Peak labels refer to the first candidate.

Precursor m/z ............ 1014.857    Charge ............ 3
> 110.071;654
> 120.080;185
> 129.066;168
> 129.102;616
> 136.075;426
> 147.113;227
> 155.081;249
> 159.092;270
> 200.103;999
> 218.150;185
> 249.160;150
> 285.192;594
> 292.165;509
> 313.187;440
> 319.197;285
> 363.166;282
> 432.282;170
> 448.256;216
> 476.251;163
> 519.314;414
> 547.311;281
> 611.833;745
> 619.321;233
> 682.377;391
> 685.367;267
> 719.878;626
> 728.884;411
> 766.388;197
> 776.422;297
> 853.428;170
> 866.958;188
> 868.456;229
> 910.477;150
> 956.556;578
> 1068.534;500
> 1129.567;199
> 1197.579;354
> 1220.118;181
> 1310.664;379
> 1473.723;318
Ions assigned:
  147.11 y1 +K
  218.15 y2 +A
  319.20 y3 +T
  432.28 y4 +L
  519.31 y5 +S
  682.38 y6 +Y
  868.46 y7 +W
  1068.53 y9 +GE(me)
  1197.58 y10 +E
  1310.66 y11 +L
  1473.72 y12 +Y
  1220.12 y21++
  129.07 b2 +GA
  200.10 b3 +A
  313.19 b4 +I
  476.25 b5 +Y
  956.56 b10
  547.31 b11++ +H
  611.83 b12++ +E
  685.37 b13++ +F
  728.88 b14++ +S
  866.96 b16++ +LY
  129.10 y1-H2O
  719.88 b14-H2O++
  776.42 b15-H2O++
  285.19 a4
  448.26 a5
  292.17 YK internal
  619.32 PAALHE internal
  110.07 imm H
  120.08 imm F
  136.08 imm Y
  159.09 imm W
Suggested sequence: GAAIYKPAALHEFSLYLEGE(me)WYSLTAK - good, 85%
PTMs: methylation on E20; Theoretical neutral mass: 3041.5539 Da; Measured neutral mass: 3041.549 Da; Residues whose order the peaks leave open: G1-A2, P7-L10, G19-E20

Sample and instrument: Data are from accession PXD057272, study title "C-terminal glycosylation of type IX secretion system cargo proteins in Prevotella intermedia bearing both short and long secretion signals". Species: Prevotella intermedia ATCC 25611 = DSM 20706. The study characterises C-terminal glycosylation and signal cleavage of type IX secretion system cargo proteins in Prevotella intermedia, which carry short or long C-terminal signal domains. Membrane and outer membrane vesicle fractions were partially deglycosylated, separated by SDS-PAGE into gel segments and analysed by LC-MS/MS; culture fluid proteins below 10 kDa were analysed to locate cleavage sites. The sample: strain: ATCC 25611; medium: brain-heart infusion and tryptic soy broth with hemin, vitamin K and cysteine; time: 24 h growth. Proteolysis was carried out with trypsin. The instrument in this experiment was Orbitrap Fusion Lumos.